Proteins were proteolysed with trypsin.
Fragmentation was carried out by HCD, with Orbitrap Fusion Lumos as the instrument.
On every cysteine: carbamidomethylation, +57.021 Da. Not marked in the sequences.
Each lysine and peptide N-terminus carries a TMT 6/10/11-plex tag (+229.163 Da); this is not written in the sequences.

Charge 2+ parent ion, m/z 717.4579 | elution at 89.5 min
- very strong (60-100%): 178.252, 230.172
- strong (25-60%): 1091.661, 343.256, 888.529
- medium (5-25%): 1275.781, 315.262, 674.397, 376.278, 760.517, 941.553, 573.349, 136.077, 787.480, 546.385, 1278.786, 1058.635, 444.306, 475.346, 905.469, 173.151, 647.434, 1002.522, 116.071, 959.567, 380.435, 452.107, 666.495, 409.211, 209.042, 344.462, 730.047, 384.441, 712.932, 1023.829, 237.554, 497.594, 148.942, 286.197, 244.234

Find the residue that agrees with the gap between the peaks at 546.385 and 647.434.
The distance between the peaks is 101.049, which fits the residue mass of threonine (T), 101.048.

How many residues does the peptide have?
9 residues in total.

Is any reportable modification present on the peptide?
No reportable modification.

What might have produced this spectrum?
ITETLTAVK, 0.99

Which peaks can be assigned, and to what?
376.278  y1
475.346  y2
546.385  y3
647.434  y4
760.517  y5
1091.661  y8
343.256  b1
444.306  b2
573.349  b3
674.397  b4
787.480  b5
888.529  b6
959.567  b7
1058.635  b8
941.553  b7-H2O
315.262  a1
230.172  intact tag

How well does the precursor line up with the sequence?
Theory gives m/z 717.4526; the error is then +7.4 ppm.

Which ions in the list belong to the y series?
y1, y2, y3, y4, y5 and y8.